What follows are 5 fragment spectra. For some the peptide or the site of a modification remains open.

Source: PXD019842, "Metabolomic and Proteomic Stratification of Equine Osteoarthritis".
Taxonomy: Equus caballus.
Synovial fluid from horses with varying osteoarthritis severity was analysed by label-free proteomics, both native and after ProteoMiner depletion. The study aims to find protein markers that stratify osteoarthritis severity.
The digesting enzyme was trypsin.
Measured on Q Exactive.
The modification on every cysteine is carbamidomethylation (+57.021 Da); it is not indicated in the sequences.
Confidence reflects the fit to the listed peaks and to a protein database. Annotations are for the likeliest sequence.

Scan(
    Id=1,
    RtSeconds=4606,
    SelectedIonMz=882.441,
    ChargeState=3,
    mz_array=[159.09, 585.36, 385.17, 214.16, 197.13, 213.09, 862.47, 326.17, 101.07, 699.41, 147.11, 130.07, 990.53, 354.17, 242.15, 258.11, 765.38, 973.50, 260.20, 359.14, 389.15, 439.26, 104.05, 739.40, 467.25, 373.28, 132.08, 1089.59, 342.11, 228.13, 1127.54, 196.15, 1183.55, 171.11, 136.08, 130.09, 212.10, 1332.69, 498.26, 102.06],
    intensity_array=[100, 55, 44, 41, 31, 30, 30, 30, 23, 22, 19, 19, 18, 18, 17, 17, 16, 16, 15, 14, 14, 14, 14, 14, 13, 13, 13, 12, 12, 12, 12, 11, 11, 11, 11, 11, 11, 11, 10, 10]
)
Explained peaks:
mz,ion
147.11,y1
260.20,y2
373.28,y3
585.36,y5
699.41,y6
862.47,y7
990.53,y8
1089.59,y9
1332.69,y12
242.15,b2
739.40,b7
1127.54,b10
130.09,y1-NH3
973.50,y8-NH3
101.07,a1
214.16,a2
171.11,internal AV
212.10,internal NP
213.09,internal PD
228.13,internal VQ
258.11,internal QE
326.17,internal PDI
359.14,internal WGD
385.17,internal PTAD
389.15,internal MQE
439.26,internal PDII
498.26,internal PTADL
102.06,Imm-E
104.05,Imm-M
136.08,Imm-Y
159.09,Imm-W
Ranked matches:
1) QLPTADLMQEWGDAVQYNPDIIK, probability 99%
Chemical formula: C118H181N29O38S
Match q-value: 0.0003
From protein: Complement component C8 beta chain (C8B, A0A3Q2LBD1)
Order taken from the database: Q1-L2, P3-L7, M8-E10, G12-A14, P19-D20

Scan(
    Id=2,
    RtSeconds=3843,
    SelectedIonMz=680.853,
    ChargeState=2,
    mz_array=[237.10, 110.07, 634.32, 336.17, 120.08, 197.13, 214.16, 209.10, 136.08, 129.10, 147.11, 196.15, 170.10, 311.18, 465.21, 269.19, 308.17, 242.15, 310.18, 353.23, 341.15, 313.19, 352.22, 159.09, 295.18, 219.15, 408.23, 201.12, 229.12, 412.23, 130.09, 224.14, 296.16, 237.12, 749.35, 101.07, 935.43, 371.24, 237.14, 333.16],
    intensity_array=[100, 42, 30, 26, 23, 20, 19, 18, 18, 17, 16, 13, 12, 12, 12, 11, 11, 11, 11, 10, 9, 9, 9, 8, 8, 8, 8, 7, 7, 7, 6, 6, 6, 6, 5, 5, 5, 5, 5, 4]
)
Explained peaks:
mz,ion
147.11,y1
408.23,y3
634.32,y5
749.35,y6
935.43,y7
242.15,b2
313.19,b3
129.10,y1-H2O
130.09,y1-NH3
224.14,b2-H2O
295.18,b3-H2O
296.16,b3-NH3
101.07,a1
214.16,a2
341.15,internal PEN
120.08,Imm-F
159.09,Imm-W
Ranked matches:
1) QLALWDPENFK, probability 99%
Chemical formula: C64H93N15O18
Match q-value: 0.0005
From protein: Coronin (CORO1B, F7CVF5)
Order taken from the database: Q1-L2, P7-E8, N9-F10

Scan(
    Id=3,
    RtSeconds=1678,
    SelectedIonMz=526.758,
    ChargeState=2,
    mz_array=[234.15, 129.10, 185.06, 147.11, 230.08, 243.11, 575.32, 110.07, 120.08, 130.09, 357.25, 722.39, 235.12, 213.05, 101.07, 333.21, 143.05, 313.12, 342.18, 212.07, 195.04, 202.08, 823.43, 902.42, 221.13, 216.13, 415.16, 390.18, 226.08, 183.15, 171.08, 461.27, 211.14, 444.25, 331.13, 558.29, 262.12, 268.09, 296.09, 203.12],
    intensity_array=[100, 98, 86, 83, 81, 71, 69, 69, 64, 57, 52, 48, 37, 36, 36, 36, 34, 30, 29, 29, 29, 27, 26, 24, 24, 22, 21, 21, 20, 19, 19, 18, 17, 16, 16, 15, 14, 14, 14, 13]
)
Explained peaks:
mz,ion
147.11,y1
234.15,y2
333.21,y3
461.27,y4
575.32,y5
722.39,y6
823.43,y7
230.08,b2
331.13,b3
129.10,y1-H2O
130.09,y1-NH3
216.13,y2-H2O
444.25,y4-NH3
558.29,y5-NH3
212.07,b2-H2O
213.05,b2-NH3
313.12,b3-H2O
202.08,a2
243.11,internal NQ
262.12,internal FN
342.18,internal NQV
390.18,internal FNQ
101.07,Imm-Q
120.08,Imm-F
Ranked matches:
1) DNTFNQVSK, probability 99%
Chemical formula: C44H69N13O17
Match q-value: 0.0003
From protein: Fibrinogen alpha chain (FGA, A0A3Q2HTG2)
Order taken from the database: D1-N2

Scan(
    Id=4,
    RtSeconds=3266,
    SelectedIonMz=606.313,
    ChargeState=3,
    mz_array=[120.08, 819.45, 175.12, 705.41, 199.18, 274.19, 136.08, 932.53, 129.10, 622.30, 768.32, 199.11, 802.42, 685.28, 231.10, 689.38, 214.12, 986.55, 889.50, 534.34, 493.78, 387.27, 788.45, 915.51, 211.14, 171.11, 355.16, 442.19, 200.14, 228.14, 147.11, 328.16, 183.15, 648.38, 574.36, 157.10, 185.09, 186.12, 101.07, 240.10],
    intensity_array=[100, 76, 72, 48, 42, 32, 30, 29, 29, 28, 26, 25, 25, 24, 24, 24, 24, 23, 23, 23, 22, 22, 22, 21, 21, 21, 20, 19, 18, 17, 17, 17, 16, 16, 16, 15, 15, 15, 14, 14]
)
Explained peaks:
mz,ion
175.12,y1
274.19,y2
387.27,y3
534.34,y4
648.38,y5
705.41,y6
819.45,y7
932.53,y8
185.09,b2
442.19,b4
685.28,b6
802.42,y7-NH3
915.51,y8-NH3
768.32,b7-H2O
157.10,a2
200.14,internal LN-CO
228.14,internal LN
355.16,internal PEQ
101.07,Imm-Q
120.08,Imm-F
Ranked matches:
1) SPEQQDTVLNGNFIVR, probability 99%
Chemical formula: C78H125N23O27
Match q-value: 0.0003
From protein: Inter-alpha-trypsin inhibitor heavy chain 4 (ITIH4, A0A3Q2H3F6)
Order taken from the database: S1-P2, E3-Q4, Q5-D6, T7-V8
Apparently also in the isolation window: ILPTVDGSLGLK, 2+, precursor 606.87. Ions: y1 147.11, y6 574.36, y7 689.38, y8 788.45, y9 889.50, y10 986.55

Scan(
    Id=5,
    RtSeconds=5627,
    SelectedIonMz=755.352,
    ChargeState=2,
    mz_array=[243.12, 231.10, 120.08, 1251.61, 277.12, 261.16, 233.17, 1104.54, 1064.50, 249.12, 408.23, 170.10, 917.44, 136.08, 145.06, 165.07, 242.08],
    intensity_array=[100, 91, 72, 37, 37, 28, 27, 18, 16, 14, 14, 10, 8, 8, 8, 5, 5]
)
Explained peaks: none made
Ranked matches: unknown